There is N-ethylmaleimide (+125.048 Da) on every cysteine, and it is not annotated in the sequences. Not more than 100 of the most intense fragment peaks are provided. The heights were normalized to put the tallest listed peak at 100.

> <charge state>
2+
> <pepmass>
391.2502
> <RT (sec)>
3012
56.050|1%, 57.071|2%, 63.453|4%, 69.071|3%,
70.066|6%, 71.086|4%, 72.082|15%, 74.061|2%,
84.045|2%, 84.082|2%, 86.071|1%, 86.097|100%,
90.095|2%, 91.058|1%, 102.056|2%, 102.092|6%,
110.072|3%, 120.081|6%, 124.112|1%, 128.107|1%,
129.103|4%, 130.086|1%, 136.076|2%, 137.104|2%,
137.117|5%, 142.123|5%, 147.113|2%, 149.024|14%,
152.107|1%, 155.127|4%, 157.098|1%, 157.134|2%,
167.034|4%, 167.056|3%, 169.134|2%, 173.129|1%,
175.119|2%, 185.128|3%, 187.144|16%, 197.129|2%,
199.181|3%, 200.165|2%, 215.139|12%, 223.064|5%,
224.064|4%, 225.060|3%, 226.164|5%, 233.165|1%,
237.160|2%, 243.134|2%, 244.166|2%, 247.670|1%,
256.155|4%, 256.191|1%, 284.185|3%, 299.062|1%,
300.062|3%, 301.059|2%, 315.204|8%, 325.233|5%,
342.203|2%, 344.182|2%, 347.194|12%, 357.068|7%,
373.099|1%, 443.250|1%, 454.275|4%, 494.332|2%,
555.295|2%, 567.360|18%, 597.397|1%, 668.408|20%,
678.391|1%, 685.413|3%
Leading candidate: ITLEVAK(+8.01)
Match probability: 99%
Modifications: a heavy SILAC label on K7 | Precursor mass error: +2.8 ppm | Observed mass: 780.486 Da
Interpreted peaks: imm. V 72.082; imm. T 74.061; imm. E-H2O 84.045; imm. L/I 86.097; imm. E 102.056; y1-H2O 137.117; y1 155.127; a2 187.144; b2-H2O 197.129; b2 215.139; y2 226.164; int. LE 243.134; y5²⁺ 284.185; y3 325.233; int. LEV 342.203; int. TLE 344.182; int. TLEV 443.250; y4 454.275; y5 567.360; y6 668.408

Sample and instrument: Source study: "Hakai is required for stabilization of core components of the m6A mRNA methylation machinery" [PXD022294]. Species: Drosophila melanogaster. Sample conditions: strain: S2R+; material: cells; silac mix: Hakai knockdown (heavy) vs lacZ control knockdown (light), forward. Proteins were subjected to digestion with trypsin. Which instrument and fragmentation? Q Exactive Plus and HCD.